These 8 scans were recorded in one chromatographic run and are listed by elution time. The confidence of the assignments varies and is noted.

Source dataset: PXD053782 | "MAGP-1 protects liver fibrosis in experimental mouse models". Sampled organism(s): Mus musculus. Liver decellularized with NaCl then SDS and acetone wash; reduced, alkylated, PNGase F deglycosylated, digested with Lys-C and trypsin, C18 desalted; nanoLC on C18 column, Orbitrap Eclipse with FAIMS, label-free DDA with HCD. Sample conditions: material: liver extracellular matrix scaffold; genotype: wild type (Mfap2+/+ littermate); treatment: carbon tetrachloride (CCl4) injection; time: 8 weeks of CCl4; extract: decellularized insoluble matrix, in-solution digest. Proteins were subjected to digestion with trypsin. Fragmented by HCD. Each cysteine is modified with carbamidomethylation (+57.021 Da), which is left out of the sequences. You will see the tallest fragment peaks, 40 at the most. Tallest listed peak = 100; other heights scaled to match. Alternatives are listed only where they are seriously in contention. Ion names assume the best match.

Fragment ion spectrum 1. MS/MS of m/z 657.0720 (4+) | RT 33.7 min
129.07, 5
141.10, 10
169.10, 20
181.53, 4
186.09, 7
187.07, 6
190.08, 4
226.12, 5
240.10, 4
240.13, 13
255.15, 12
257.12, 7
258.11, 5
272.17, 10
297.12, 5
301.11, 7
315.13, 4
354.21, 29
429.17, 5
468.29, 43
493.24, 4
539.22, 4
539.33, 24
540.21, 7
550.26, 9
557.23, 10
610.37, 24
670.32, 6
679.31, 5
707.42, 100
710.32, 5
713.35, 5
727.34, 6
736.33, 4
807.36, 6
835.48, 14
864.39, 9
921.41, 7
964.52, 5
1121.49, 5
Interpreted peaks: y2 (272.17), y4 (468.29), y5 (539.33), y6 (610.37), y7 (707.42), y7 2+ (354.21), y9 (835.48), y10 (964.52), b3 (301.11), b4 (429.17), b6 (557.23), b7 (670.32), b8 (727.34), y2-NH3 (255.15), b6-H2O (539.22), b6-NH3 (540.21), b8-NH3 (710.32), b9-NH3 (807.36), GA internal (129.07), AP-CO internal (141.10), AP internal (169.10), GQ internal (186.09), GE internal (187.07), PQ internal (226.12), EQ-H2O internal (240.10), APA internal (240.13), QQ internal (257.12), EQ internal (258.11), QGE-H2O internal (297.12), QGE internal (315.13), PP(+15.99)GPQ internal (493.24), PP(+15.99)GPQG internal (550.26)
Sequences that fit:
- DGQQGAIGPP(+15.99)GPQGEQGAEGAPAAPVPR, probability 35%

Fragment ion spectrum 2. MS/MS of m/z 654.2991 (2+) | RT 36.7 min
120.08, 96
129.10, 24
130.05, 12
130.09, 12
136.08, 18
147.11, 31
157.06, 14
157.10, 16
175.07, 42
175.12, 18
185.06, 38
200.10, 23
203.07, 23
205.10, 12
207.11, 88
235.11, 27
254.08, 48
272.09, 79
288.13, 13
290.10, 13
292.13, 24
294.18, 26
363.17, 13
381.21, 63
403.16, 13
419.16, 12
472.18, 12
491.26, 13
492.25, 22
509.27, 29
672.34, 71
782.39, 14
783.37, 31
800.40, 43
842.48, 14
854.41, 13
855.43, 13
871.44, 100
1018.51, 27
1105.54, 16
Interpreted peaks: y1 (147.11), y2 (294.18), y3 (381.21), y4 (509.27), y5 (672.34), y6 (800.40), y7 (871.44), y8 (1018.51), y9 (1105.54), b2 (203.07), b3 (290.10), y1-H2O (129.10), y1-NH3 (130.09), y4-H2O (491.26), y4-NH3 (492.25), y6-H2O (782.39), y6-NH3 (783.37), y7-NH3 (854.41), b2-H2O (185.06), b3-H2O (272.09), b4-H2O (419.16), a2 (175.07), AQ internal (200.10), SF-CO internal (207.11), SF internal (235.11), QY internal (292.13), AQY internal (363.17), immonium F (120.08), immonium Y (136.08)
Sequences that fit:
- N(+0.98)SSFAQYQSFK, probability 99%
Formula: C59H82N14O20
Precursor mass error: +0.5 ppm
Explained intensity: 85%
Bonds covered: 9 of 10

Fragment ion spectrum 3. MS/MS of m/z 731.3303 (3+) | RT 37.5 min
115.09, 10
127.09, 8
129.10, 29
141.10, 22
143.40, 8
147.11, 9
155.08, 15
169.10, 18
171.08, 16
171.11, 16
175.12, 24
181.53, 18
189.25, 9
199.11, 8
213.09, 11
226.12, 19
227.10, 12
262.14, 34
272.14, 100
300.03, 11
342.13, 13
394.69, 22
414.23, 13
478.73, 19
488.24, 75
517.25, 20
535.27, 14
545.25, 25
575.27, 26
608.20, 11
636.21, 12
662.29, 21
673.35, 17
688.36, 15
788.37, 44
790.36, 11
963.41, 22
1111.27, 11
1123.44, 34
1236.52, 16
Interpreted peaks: y1 (147.11), y2 (262.14), y4 (488.24), y5 (575.27), y6 (688.36), y8 (963.41), y9 (1123.44), y10 (1236.52), b2 (272.14), b4 (545.25), b5 (673.35), b6 (788.37), b6 2+ (394.69), b8 2+ (478.73), b9 2+ (535.27), y1-H2O (129.10), PA-CO internal (141.10), PA internal (169.10), PE-CO internal (199.11), DP internal (213.09), PE internal (227.10), PED internal (342.13)
Sequences that fit:
- RN(+0.98)SWKDPALCCDLSPEDK, probability 98%
Formula: C91H142N26O33S2
Precursor mass error: +0.8 ppm
Explained intensity: 70%
Bonds covered: 12 of 17

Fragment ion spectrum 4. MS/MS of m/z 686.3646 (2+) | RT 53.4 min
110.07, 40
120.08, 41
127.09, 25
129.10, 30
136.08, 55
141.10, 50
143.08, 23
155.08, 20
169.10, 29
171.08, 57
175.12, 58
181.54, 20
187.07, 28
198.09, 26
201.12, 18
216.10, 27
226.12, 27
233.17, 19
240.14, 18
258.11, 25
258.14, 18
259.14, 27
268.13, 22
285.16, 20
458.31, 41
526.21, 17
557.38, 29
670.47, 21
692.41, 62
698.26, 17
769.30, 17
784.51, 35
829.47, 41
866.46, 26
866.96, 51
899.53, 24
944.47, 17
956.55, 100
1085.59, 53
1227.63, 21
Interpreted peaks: y1 (175.12), y4 (458.31), y5 (557.38), y6 (670.47), y7 (784.51), y8 (899.53), y9 (956.55), y10 (1085.59), b3 (216.10), b3-H2O (198.09), GAE internal (258.11)
Sequences that fit:
- ASGAEGN(+0.98)NIVGLLR, probability 95%
Formula: C57H98N18O21
Precursor mass error: -0.5 ppm
Explained intensity: 34%
Bonds covered: 9 of 13

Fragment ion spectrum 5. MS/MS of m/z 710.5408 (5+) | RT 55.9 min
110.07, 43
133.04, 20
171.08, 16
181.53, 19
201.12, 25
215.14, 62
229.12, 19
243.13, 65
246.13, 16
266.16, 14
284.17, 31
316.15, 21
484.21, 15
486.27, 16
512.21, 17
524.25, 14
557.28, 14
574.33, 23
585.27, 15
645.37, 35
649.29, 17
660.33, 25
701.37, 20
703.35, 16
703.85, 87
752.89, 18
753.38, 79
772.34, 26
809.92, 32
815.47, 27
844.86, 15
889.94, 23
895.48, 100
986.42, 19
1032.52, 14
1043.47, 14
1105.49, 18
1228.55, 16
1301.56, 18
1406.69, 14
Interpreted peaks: y2 (284.17), y4 (557.28), y7 (895.48), y11 2+ (660.33), y12 (1406.69), y12 2+ (703.85), y13 2+ (753.38), y14 2+ (809.92), y15 2+ (889.94), b2 (243.13), b10 (1043.47), b12 (1228.55), b15 2+ (772.34), y2-H2O (266.16), b13-H2O 2+ (649.29), a2 (215.14), SL internal (201.12), LD internal (229.12), VSE internal (316.15), immonium H (110.07), immonium C(cam) (133.04)
Sequences that fit:
- IESSSSHVSEGQSLDLNCLVSGQ(+0.98)THPQISWHK, probability 85%
Formula: C150H234N44O54S
Precursor mass error: +1.1 ppm
Explained intensity: 68%
Bonds covered: 12 of 31

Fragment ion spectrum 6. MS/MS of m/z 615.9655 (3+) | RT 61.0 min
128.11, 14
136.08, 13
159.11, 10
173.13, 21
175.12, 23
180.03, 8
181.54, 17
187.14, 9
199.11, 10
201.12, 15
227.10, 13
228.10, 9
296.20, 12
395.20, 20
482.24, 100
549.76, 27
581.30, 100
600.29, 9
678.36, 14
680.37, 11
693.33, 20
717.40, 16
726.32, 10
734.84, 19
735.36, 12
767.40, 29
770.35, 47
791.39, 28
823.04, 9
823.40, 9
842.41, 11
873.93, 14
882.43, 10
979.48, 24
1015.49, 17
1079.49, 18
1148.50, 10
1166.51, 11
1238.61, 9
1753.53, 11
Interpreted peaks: no assignments
Sequences that fit: unknown

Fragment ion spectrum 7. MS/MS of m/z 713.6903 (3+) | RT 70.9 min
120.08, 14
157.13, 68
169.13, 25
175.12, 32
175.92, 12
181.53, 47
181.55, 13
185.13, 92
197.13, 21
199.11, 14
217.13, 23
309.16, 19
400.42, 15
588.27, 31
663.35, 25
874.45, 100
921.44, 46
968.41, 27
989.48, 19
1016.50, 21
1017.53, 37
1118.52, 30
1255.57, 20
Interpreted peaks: y1 (175.12), y7 (874.45), y8 (989.48), y9 (1118.52), y10 (1255.57), y15 2+ (921.44), b2 (185.13), a2 (157.13), immonium F (120.08)
Sequences that fit:
- ALLPFDNLHEDPCLLTN(+0.98)R, probability 85%
Formula: C94H147N25O30S
Precursor mass error: +1.1 ppm
Explained intensity: 56%
Bonds covered: 7 of 17

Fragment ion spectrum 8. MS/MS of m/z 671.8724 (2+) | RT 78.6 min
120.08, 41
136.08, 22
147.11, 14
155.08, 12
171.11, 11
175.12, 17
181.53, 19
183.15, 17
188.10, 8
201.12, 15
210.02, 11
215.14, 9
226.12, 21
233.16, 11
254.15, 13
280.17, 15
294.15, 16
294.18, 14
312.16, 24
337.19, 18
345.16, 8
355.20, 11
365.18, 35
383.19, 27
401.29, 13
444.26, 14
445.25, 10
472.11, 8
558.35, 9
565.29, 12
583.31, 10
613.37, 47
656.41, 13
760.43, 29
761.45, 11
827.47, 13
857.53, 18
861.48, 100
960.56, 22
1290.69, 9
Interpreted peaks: y1 (175.12), y3 (401.29), y5 (613.37), y6 (760.43), y7 (861.48), y8 (960.56), b3 (312.16), b4 (383.19), b6 (583.31), b3-H2O (294.15), b4-H2O (365.18), b6-H2O (565.29), a2 (215.14), a4 (355.20), AV internal (171.11), VT internal (201.12), LS(-18.01)A internal (254.15), immonium F (120.08)
Sequences that fit:
- ELS(-18.01)AVTFPDIIR, probability 60%
- E(-18.01)LSAVTFPDIIR, probability 25%
Positional isomers that this scan does not fully resolve.